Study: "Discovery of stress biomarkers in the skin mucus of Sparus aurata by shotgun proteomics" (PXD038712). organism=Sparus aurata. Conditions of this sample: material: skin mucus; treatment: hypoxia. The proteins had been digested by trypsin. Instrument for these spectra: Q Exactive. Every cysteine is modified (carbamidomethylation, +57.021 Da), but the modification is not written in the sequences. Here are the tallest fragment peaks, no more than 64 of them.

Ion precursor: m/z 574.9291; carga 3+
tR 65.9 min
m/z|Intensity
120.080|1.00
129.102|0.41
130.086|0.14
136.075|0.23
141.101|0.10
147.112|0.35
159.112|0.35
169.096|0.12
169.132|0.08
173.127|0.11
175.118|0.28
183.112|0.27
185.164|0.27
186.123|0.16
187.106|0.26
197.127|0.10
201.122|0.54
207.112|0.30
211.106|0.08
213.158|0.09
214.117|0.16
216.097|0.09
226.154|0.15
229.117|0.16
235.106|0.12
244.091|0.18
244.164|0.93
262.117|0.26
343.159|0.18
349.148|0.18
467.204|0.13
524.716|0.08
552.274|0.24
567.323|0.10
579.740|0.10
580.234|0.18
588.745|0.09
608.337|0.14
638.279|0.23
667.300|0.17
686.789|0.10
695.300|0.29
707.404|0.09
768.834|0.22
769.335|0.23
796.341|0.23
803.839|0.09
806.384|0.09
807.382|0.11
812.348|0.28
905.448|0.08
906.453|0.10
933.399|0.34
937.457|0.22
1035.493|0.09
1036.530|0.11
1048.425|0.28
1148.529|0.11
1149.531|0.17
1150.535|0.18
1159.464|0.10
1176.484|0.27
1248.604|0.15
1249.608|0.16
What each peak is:
175.118,y1
552.274,y4
667.300,y5
796.341,y6
933.399,y7
467.204,y7++
1048.425,y8
524.716,y8++
1176.484,y9
588.745,y9++
638.279,y10++
695.300,y11++
768.834,y12++
812.348,y13++
187.106,b2
1159.464,y9-NH3
579.740,y9-H2O++
580.234,y9-NH3++
686.789,y11-NH3++
803.839,y13-NH3++
169.096,b2-H2O
159.112,a2
186.123,internal-NV-CO
207.112,internal-SF-CO
214.117,internal-NV
216.097,internal-QD-CO
235.106,internal-SF
244.091,internal-QD
262.117,internal-FN
343.159,internal-VQD
349.148,internal-SFN
120.080,imm. F
769.335,y12++ isotope
Shortlist:
1. VSFNVQDHEDFTER (99%)
PTMs: none | Molecular formula: C74H107N21O27 | Calculated monoisotopic mass: 1721.7645 Da | Error: +0.5 ppm | Matched intensity: 55% | Backbone bonds with an ion: 11 of 13 | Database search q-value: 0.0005 | Residues whose order the peaks leave open: F11-E13